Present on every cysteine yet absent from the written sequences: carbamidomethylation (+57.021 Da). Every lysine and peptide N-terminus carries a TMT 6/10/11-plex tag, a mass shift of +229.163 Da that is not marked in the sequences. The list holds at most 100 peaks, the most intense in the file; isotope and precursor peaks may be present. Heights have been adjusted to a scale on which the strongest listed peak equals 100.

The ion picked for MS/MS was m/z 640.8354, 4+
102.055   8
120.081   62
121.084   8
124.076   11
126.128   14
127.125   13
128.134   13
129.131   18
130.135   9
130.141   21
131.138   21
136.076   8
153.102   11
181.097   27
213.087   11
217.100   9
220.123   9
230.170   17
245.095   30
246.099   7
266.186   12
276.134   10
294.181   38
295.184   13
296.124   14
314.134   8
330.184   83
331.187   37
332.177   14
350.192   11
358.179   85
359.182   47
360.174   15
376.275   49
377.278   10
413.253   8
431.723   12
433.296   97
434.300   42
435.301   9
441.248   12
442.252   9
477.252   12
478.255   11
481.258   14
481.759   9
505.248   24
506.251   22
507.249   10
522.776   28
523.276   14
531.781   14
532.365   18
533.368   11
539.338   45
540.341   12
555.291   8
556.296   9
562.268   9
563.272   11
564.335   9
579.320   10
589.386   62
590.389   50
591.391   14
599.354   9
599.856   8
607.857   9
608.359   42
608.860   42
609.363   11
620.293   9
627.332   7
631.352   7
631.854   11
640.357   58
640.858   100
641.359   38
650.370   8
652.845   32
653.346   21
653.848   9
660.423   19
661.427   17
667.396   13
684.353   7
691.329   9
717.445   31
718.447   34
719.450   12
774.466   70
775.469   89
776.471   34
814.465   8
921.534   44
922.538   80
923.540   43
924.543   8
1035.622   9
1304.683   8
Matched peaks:
* 376.275 = y1 +K
* 539.338 = y2 +Y
* 667.396 = y3 +Q
* 814.465 = y4 +F
* 522.776 = y6++ +TE
* 350.192 = b5++
* 431.723 = b6++ +Y
* 481.258 = b7++ +V
* 531.781 = b8++ +T
* 1304.683 = b10 +LE
* 652.845 = b10++
* 650.370 = y3-NH3
* 579.320 = b9-H2O++
* 296.124 = PDT-H2O internal
* 314.134 = PDT internal
* 102.055 = imm(E)
* 120.081 = imm(F)
* 136.076 = imm(Y)
* 230.170 = cleaved tag
* 126.128 = reporter ion
* 127.125 = reporter ion
* 128.134 = reporter ion
* 129.131 = reporter ion
* 130.135 = reporter ion
* 130.141 = reporter ion
* 131.138 = reporter ion
* 121.084 = imm(F) isotope
* 377.278 = y1 isotope
* 481.759 = b7++ isotope
* 523.276 = y6++ isotope
* 540.341 = y2 isotope
* 653.346 = b10++ isotope
* 653.848 = b10++ 2nd isotope
Leading candidate: GFAHGYVTLEPDTEFQYK (confidence 0.99)
Molecular formula: C114[13C]8H176N24[15N]2O34; Protein match: dTDP-4-dehydrorhamnose 3,5-epimerase (rfbC, A0A6P1ZQ69); Location: 115-132; Species: Oceanidesulfovibrio marinus

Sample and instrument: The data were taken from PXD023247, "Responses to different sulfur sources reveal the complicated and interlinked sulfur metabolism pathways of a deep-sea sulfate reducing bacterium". The specimen is from Oceanidesulfovibrio marinus. Sample details: run type: fraction series; strain: CS1; material: cells. The peptides come from proteins digested with trypsin. Instrument: Q Exactive Plus, HCD.